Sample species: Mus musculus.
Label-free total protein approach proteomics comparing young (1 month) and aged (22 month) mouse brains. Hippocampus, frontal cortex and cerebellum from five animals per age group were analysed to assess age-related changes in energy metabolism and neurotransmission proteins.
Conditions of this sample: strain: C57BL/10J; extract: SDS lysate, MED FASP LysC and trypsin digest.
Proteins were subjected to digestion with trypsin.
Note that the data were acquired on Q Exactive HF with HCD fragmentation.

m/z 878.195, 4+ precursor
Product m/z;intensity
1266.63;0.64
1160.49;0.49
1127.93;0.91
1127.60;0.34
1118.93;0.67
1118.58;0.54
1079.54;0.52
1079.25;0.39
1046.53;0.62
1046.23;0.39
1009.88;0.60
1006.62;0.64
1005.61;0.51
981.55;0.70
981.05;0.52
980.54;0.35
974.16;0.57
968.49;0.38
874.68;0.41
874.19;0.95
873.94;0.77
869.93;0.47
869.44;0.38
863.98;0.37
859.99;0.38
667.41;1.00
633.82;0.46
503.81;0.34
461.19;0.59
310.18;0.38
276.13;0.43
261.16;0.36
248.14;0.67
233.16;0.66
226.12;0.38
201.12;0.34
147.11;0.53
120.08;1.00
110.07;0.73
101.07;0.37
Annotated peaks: 120.08: Imm-F, 874.19: p-17^4 M+1, 873.94: p-17^4, 110.07: Imm-H, 248.14: a2, 1266.63: y13, 461.19: b4-17, 147.11: y1, 633.82: y13^2, 276.13: b2, 101.07: a1
Proposed peptides:
  QFVCINTLEDTQAVRAVAFHPSGSLYAVGSNSK: 0.60
Precursor neutral mass: 3508.751 Da